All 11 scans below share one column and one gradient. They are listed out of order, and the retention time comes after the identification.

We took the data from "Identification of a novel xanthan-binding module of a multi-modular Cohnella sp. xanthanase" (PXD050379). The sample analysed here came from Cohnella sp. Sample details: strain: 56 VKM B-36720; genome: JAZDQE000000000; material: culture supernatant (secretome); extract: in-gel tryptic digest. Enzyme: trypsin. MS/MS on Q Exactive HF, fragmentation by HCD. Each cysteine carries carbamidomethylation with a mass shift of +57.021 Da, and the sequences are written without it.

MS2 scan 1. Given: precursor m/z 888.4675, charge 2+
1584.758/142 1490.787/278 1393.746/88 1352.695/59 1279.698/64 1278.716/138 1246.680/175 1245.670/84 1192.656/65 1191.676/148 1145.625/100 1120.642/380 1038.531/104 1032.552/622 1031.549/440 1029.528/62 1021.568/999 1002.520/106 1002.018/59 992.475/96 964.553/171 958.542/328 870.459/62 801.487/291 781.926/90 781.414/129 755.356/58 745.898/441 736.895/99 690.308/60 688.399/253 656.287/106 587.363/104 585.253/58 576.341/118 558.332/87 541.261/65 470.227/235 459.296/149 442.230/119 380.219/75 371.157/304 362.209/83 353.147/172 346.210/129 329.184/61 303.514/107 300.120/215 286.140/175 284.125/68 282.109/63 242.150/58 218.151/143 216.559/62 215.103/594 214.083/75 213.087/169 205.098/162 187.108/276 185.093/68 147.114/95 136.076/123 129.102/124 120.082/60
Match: DVAPDSAVGYLTQLQAK (firm, 99%)
Peaks accounted for: 1021.568 y9; 215.103 b2; 745.898 y14²⁺; 1120.642 y10; 371.157 internal-APDS; 801.487 y7; 1490.787 y14; 187.108 a2; 688.399 y6; 470.227 internal-PDSAV; 300.120 internal-PDS; 286.140 b3; 964.553 y8; 213.087 internal-PD; 459.296 y4; 1191.676 y11; 218.151 y2; 1278.716 y12; 346.210 y3; 781.414 y15²⁺; 129.102 y1-H2O; 136.076 Imm-Y; 656.287 b7; 587.363 y5; 736.895 y14-H2O²⁺; 147.114 y1; 1393.746 y13; 185.093 internal-PD-CO; 284.125 internal-APD; 282.109 internal-PDS-H2O; 329.184 y3-NH3; 755.356 b8; 242.150 internal-QL; 585.253 b6
Eluted at 55.5 min

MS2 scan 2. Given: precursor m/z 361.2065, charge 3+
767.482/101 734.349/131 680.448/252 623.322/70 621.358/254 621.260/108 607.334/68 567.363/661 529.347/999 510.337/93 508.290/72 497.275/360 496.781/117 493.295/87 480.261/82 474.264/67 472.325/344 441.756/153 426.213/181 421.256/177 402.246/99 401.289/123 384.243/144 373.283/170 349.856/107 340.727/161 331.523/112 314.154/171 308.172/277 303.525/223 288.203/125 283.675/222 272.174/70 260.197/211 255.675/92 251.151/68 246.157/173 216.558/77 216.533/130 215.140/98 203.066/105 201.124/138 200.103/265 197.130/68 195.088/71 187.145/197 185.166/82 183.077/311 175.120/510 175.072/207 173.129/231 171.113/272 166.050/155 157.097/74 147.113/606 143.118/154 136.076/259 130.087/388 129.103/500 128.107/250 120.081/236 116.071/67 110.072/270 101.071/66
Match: AQDSLGHLLK (firm, 99%)
Peaks accounted for: 567.363 y5; 147.113 y1; 129.103 y1-H2O; 130.087 y1-NH3; 497.275 y9-NH3²⁺; 183.077 b2-NH3; 308.172 internal-LGH; 110.072 Imm-H; 200.103 b2; 680.448 y6; 260.197 y2; 187.145 y3²⁺; 421.256 internal-LGHL; 373.283 y3; 340.727 y6²⁺; 441.756 y8²⁺; 384.243 y7²⁺; 496.781 y9-H2O²⁺; 767.482 y7; 510.337 y4; 255.675 y4²⁺; 101.071 Imm-Q
Eluted at 40.5 min

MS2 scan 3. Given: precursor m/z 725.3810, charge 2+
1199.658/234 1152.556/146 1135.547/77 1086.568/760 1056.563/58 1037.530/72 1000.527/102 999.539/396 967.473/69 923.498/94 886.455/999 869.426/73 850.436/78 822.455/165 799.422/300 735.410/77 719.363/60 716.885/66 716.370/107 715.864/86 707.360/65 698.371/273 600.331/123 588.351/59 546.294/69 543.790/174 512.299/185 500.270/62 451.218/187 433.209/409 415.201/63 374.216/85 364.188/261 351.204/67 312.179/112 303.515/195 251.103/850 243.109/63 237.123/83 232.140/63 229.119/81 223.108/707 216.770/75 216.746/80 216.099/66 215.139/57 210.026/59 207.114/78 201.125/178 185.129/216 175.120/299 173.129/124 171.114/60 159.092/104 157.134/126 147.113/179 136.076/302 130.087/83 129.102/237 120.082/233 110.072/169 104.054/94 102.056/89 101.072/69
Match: SYLSLSTWSLHR (firm, 99%)
Peaks accounted for: 886.455 y7; 251.103 b2; 1086.568 y9; 223.108 a2; 433.209 b4-H2O; 999.539 y8; 136.076 Imm-Y; 799.422 y6; 175.120 y1; 698.371 y5; 364.188 b3; 1199.658 y10; 451.218 b4; 512.299 y4; 201.125 internal-LS; 543.790 y9²⁺; 110.072 Imm-H; 173.129 internal-LS-CO; 600.331 y10²⁺; 312.179 y2; 716.370 precursor-H2O²⁺; 159.092 Imm-W; 869.426 y7-NH3; 546.294 b5-H2O; 500.270 y8²⁺
Eluted at 51.6 min

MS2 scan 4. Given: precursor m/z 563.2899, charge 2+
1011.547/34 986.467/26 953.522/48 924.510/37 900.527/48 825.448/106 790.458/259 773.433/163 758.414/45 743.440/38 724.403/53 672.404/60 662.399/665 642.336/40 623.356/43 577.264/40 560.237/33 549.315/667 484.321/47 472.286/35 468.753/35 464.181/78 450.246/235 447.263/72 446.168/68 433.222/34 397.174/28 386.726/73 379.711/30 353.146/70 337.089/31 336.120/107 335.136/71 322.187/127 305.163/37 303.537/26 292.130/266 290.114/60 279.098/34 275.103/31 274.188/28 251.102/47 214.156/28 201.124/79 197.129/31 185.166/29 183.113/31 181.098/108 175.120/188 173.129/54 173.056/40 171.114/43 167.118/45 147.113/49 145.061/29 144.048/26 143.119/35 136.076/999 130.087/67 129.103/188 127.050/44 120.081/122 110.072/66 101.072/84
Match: GDYQIVQFR (firm, 99%)
Peaks accounted for: 136.076 Imm-Y; 549.315 y4; 662.399 y5; 292.130 internal-YQ; 790.458 y6; 450.246 y3; 175.120 y1; 773.433 y6-NH3; 322.187 y2; 120.081 Imm-F; 336.120 b3; 101.072 Imm-Q; 464.181 b4; 446.168 b4-H2O; 953.522 y7; 251.102 internal-DY-CO; 173.056 b2; 577.264 b5; 305.163 y2-NH3; 468.753 y7-NH3²⁺; 433.222 y3-NH3; 279.098 internal-DY; 560.237 b5-NH3; 145.061 a2
Eluted at 46.9 min

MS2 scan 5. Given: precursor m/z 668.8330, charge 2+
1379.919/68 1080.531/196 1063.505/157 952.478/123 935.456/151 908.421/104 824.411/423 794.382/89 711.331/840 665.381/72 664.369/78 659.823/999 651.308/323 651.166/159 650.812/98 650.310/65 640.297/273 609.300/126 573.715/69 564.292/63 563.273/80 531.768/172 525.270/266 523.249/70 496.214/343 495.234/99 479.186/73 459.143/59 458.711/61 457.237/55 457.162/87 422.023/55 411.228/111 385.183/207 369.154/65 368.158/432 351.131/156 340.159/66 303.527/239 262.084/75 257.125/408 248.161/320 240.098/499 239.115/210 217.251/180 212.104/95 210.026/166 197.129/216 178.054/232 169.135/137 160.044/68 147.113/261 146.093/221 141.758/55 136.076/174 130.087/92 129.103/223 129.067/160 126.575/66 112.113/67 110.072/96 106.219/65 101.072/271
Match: QQQQIADNYTK (firm, 99%)
Peaks accounted for: 659.823 precursor-H2O²⁺; 711.331 y6; 240.098 b2-NH3; 368.158 b3-NH3; 824.411 y7; 257.125 b2; 496.214 b4-NH3; 248.161 y2; 640.297 y5; 101.072 a1; 525.270 y4; 147.113 y1; 129.103 y1-H2O; 239.115 b2-H2O; 385.183 b3; 1080.531 y9; 136.076 Imm-Y; 531.768 y9-H2O²⁺; 1063.505 y9-NH3; 935.456 y8-NH3; 609.300 b5-NH3; 952.478 y8; 411.228 y3; 908.421 b8-H2O; 495.234 b4-H2O; 130.087 y1-NH3; 794.382 b7-H2O
Eluted at 29.0 min

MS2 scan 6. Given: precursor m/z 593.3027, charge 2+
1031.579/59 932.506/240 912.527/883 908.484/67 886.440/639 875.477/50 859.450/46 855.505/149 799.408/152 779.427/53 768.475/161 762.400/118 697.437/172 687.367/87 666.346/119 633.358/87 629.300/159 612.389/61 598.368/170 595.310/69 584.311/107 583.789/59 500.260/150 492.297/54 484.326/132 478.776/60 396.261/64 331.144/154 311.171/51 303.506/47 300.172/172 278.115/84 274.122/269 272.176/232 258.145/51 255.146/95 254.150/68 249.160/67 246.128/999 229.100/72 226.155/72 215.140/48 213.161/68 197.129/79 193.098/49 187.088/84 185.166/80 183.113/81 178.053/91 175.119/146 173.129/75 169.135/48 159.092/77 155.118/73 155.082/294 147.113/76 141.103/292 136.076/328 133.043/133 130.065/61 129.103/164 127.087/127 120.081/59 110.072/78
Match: LWSGLEGGGGPR (good, 90%)
Peaks accounted for: 886.440 y10; 272.176 y2; 300.172 b2; 629.300 y7; 799.408 y9; 500.260 y6; 175.119 y1; 255.146 y2-NH3; 159.092 Imm-W
Eluted at 44.3 min

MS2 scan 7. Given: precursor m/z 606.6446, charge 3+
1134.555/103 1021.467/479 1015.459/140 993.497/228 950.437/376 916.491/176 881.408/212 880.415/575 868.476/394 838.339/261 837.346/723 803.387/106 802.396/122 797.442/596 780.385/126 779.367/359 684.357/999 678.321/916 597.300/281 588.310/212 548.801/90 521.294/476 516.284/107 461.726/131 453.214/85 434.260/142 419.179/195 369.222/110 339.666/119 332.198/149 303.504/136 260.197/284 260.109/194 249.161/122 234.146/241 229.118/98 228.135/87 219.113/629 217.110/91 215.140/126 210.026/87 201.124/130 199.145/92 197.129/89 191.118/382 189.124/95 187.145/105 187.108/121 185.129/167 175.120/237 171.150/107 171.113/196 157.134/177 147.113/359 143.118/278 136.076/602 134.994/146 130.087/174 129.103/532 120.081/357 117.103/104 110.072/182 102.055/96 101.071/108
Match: AVQHGNDDLALYSSLSK (firm, 99%)
Peaks accounted for: 684.357 y6; 837.346 b8; 136.076 Imm-Y; 797.442 y7; 129.103 y1-H2O; 1021.467 b10; 521.294 y5; 868.476 y8; 950.437 b9; 147.113 y1; 597.300 y11-H2O²⁺; 143.118 a2; 234.146 y2; 171.113 b2; 419.179 b8²⁺; 110.072 Imm-H; 157.134 internal-LA-CO; 130.087 y1-NH3; 185.129 internal-LA; 434.260 y4; 201.124 internal-SL; 101.071 Imm-Q; 1134.555 b11; 229.118 internal-DL; 548.801 y10²⁺; 228.135 internal-VQ
Eluted at 44.8 min

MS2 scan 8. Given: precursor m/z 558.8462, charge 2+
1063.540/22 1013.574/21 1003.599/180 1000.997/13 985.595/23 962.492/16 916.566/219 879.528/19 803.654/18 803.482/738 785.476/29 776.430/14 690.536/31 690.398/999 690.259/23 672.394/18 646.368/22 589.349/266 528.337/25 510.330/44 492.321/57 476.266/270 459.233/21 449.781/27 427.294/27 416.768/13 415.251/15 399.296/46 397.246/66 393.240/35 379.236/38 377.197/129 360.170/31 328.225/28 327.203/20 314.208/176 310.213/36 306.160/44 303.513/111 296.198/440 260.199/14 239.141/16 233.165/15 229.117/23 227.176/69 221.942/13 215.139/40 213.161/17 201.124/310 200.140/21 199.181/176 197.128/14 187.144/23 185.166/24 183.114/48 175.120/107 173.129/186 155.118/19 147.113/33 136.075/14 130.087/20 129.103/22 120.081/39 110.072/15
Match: ISIITLVAMR (firm, 99%)
Peaks accounted for: 690.398 y6; 803.482 y7; 296.198 b3-H2O; 201.124 b2; 476.266 y4; 589.349 y5; 916.566 y8; 173.129 a2; 1003.599 y9; 314.208 b3; 199.181 internal-II-CO; 377.197 y3; 175.120 y1; 227.176 internal-II; 183.114 b2-H2O; 399.296 a4; 306.160 y2; 510.330 b5-H2O; 215.139 internal-IT; 310.213 internal-IIT-H2O; 393.240 y7-H2O²⁺; 360.170 y3-NH3; 785.476 y7-H2O; 328.225 internal-IIT; 427.294 b4; 449.781 y8-H2O²⁺; 528.337 b5; 185.166 internal-LV-CO; 985.595 y9-H2O; 187.144 internal-IT-CO; 672.394 y6-H2O; 213.161 internal-LV; 197.128 internal-IT-H2O
Eluted at 61.5 min

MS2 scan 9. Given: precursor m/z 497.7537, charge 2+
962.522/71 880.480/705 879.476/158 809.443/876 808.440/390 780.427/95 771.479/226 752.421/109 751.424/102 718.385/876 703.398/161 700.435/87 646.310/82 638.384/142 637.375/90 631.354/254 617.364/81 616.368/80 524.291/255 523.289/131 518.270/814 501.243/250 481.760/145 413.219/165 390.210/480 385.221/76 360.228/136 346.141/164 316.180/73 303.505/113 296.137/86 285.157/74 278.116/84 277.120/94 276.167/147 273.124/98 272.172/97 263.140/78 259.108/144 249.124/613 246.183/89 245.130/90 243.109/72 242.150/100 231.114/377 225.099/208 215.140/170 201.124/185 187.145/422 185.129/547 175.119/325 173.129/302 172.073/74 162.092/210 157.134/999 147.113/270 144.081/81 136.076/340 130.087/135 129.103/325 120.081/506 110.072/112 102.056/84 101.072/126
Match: EFSLQNTR (firm, 99%)
Peaks accounted for: 718.385 y6; 518.270 y4; 249.124 a2; 120.081 Imm-F; 390.210 y3; 175.119 y1; 631.354 y5; 501.243 y4-NH3; 346.141 b3-H2O; 276.167 y2; 259.108 b2-H2O; 101.072 Imm-Q; 277.120 b2; 102.056 a1; 316.180 y5²⁺
Eluted at 38.0 min

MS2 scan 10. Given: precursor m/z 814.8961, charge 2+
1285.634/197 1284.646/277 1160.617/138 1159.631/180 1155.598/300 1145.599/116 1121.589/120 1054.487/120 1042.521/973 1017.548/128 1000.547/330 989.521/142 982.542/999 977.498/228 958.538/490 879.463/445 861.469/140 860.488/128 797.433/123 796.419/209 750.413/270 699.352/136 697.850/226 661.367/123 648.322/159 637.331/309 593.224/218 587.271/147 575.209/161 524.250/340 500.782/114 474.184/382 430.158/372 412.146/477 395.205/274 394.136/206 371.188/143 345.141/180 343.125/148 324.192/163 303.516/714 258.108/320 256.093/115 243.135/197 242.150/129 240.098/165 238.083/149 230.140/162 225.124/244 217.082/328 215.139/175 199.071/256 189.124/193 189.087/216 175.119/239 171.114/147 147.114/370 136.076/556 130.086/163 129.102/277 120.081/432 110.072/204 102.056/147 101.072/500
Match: SEQELYELLEYGR (firm, 99%)
Peaks accounted for: 1042.521 y8; 136.076 Imm-Y; 101.072 Imm-Q; 879.463 y7; 474.184 b4; 524.250 y4; 217.082 b2; 637.331 y5; 1155.598 y9; 1284.646 y10; 395.205 y3; 750.413 y6; 199.071 b2-H2O; 175.119 y1; 697.850 y11-H2O²⁺; 189.087 a2; 345.141 b3; 102.056 Imm-E; 587.271 b5
Eluted at 58.0 min

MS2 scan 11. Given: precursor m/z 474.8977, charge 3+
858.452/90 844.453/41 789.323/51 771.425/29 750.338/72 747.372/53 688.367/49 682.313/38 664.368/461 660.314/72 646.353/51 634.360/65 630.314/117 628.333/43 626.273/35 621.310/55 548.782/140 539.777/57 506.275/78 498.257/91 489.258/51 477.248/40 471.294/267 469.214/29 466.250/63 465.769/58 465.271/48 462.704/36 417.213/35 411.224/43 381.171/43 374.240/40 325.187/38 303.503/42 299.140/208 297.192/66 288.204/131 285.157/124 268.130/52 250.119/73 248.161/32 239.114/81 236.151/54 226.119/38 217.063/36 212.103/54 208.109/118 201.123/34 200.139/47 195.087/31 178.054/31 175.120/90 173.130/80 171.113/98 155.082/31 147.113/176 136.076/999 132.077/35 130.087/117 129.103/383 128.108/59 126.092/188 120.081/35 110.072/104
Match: YYTHSHYPGGLK (firm, 99%)
Peaks accounted for: 136.076 Imm-Y; 129.103 y1-H2O; 471.294 y5; 299.140 a2; 147.113 y1; 548.782 y10²⁺; 630.314 y11²⁺; 130.087 y1-NH3; 110.072 Imm-H; 171.113 internal-GL; 498.257 y9²⁺; 858.452 y8; 239.114 internal-TH; 634.360 y6; 539.777 y10-H2O²⁺; 621.310 y11-H2O²⁺; 236.151 y5²⁺; 212.103 internal-PGG; 489.258 y9-H2O²⁺; 374.240 y4; 325.187 internal-PGGL; 155.082 internal-PG; 771.425 y7
Eluted at 28.7 min